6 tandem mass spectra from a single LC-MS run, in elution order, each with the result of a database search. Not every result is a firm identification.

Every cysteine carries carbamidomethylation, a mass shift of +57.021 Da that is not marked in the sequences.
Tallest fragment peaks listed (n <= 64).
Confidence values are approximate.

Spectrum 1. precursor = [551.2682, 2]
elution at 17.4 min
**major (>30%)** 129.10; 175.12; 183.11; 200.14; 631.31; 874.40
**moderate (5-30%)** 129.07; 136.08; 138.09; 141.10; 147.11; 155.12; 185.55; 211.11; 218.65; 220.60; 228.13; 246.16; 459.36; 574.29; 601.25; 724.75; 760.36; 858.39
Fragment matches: 175.12: y1, 246.16: y2, 574.29: y5, 631.31: y6, 760.36: y7, 874.40: y8, 228.13: b2, 211.11: b2-NH3, 200.14: a2, 129.07: internal GA
Call: NLNEGAQEAR (confidence 99%)
Monoisotopic mass: 1100.5210 Da
Matched intensity: 56%
Bond coverage: 6 of 9
Protein's organism: Proteus mirabilis

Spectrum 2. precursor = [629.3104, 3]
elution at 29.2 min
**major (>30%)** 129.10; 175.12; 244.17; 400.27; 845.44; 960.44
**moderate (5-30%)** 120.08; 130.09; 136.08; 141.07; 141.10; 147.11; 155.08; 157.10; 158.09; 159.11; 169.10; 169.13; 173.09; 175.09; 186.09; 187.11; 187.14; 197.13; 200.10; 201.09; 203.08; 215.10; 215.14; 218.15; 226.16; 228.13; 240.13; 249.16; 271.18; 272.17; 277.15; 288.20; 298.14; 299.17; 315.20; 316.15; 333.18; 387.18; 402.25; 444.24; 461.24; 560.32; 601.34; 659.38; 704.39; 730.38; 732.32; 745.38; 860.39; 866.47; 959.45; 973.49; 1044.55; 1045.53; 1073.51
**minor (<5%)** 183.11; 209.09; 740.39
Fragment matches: 147.11: y1, 400.27: y3, 745.38: y6, 973.49: y8, 215.10: b2, 316.15: b3, 129.10: y1-H2O, 130.09: y1-NH3, 298.14: b3-H2O, 187.11: a2
Call: VDTPAETQAEVETDPRK (confidence 90%)
Monoisotopic mass: 1884.9065 Da
Matched intensity: 24%
Bond coverage: 6 of 16
Protein's organism: Proteus mirabilis

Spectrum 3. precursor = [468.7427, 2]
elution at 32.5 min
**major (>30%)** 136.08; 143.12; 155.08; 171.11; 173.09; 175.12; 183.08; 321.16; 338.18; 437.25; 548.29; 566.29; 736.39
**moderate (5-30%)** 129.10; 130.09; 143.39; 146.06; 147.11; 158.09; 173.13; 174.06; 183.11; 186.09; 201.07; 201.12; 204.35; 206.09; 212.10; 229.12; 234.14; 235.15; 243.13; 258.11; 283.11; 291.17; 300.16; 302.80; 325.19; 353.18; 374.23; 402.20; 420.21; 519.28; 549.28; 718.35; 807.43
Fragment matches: 175.12: y1, 338.18: y2, 437.25: y3, 566.29: y4, 736.39: y6, 807.43: y7, 258.11: b3, 158.09: y1-NH3, 321.16: y2-NH3, 548.29: y4-H2O, 183.08: b2-H2O, 353.18: b4-H2O, 173.09: a2, 143.12: internal GL-CO, 171.11: internal GL, 201.12: internal EV-CO, 229.12: internal EV, 243.13: internal LE, 300.16: internal GLE, 136.08: immonium Y
Call: EAGLEVYR (confidence 99%)
Monoisotopic mass: 935.4712 Da
Matched intensity: 68%
Bond coverage: 7 of 7
Protein's organism: Proteus mirabilis

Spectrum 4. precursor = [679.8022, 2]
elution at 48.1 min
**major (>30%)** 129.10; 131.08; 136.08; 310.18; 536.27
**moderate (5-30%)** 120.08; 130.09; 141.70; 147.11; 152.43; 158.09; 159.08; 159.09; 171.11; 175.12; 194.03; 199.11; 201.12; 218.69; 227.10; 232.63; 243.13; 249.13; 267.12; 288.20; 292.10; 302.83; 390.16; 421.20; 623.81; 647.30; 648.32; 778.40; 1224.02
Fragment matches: 147.11: y1, 310.18: y2, 536.27: y4, 778.40: y6, 159.08: b2, 129.10: y1-H2O, 130.09: y1-NH3, 421.20: y3-H2O, 647.30: y5-H2O, 131.08: a2, 199.11: internal EP-CO, 227.10: internal EP, 243.13: internal LE, 292.10: internal SGM[Oxidation], 136.08: immonium Y
Call: SAMSGM[Oxidation]LEPEYK (confidence 60%); or SAM[Oxidation]SGMLEPEYK (confidence 30%)
The fragments leave the site open.
Protein's organism: Proteus mirabilis

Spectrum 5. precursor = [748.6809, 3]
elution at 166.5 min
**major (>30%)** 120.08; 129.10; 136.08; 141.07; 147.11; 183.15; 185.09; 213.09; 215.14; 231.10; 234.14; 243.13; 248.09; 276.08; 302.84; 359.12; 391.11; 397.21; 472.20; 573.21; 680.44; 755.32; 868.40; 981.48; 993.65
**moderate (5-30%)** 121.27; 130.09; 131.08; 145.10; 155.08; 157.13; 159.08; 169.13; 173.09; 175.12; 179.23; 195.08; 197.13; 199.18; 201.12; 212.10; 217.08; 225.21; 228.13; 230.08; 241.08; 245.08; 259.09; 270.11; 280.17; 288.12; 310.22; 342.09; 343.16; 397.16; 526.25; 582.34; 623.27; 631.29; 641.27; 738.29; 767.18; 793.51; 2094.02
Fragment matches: 147.11: y1, 234.14: y2, 397.21: y3, 526.25: y4, 641.27: y5, 755.32: y6, 868.40: y7, 981.48: y8, 159.08: b2, 288.12: b3, 631.29: b6, 129.10: y1-H2O, 130.09: y1-NH3, 623.27: y5-H2O, 738.29: y6-NH3, 141.07: b2-H2O, 270.11: b3-H2O, 131.08: a2, 343.16: internal LND, 359.12: internal NDE, 472.20: internal LNDE, 136.08: immonium Y
Call: ASETELEEMATALLNDEYSK (confidence 99%)
Monoisotopic mass: 2243.0151 Da
Matched intensity: 39%
Bond coverage: 11 of 19
Protein's organism: Proteus mirabilis

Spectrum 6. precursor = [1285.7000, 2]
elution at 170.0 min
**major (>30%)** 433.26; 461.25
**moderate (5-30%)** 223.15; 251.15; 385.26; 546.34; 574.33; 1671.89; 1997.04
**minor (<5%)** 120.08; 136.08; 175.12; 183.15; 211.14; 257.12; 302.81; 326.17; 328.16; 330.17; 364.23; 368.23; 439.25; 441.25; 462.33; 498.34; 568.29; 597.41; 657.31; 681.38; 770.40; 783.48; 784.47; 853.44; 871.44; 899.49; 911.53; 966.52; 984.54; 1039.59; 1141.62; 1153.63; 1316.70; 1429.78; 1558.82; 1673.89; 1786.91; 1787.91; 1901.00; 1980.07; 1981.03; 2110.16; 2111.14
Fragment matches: 175.12: y1, 385.26: y3, 498.34: y4, 597.41: y5, 783.48: y7, 911.53: y8, 1039.59: y9, 1153.63: y10, 1316.70: y11, 1429.78: y12, 1558.82: y13, 1671.89: y14, 1786.91: y15, 1997.04: y17, 2110.16: y18, 461.25: b4, 574.33: b5, 784.47: b7, 899.49: b8, 1141.62: b10, 1787.91: b15, 368.23: y3-NH3, 1980.07: y17-NH3, 433.26: a4, 546.34: a5, 183.15: internal IP-CO, 211.14: internal IP, 223.15: internal LH-CO, 251.15: internal LH, 257.12: internal QQ, 326.17: internal PLD, 364.23: internal LHI, 439.25: internal IPLD, 568.29: internal PLDIE, 681.38: internal PLDIEL, 136.08: immonium Y
Call: [Gln->pyro-Glu]-QVLHIPLDIELYNQQGEVIPLR (confidence 99%)
Monoisotopic mass: 2569.3904 Da
Matched intensity: 93%
Bond coverage: 15 of 21
Protein's organism: Proteus mirabilis

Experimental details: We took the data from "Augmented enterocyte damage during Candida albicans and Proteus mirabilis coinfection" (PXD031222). Organisms in this study: Candida albicans and Proteus mirabilis HI4320. Experimental condition: strain: HI4320; medium: KBM cell culture medium; treatment: none (unconditioned medium); time: 5 h. Digestion enzyme: trypsin. Acquired on Q Exactive HF.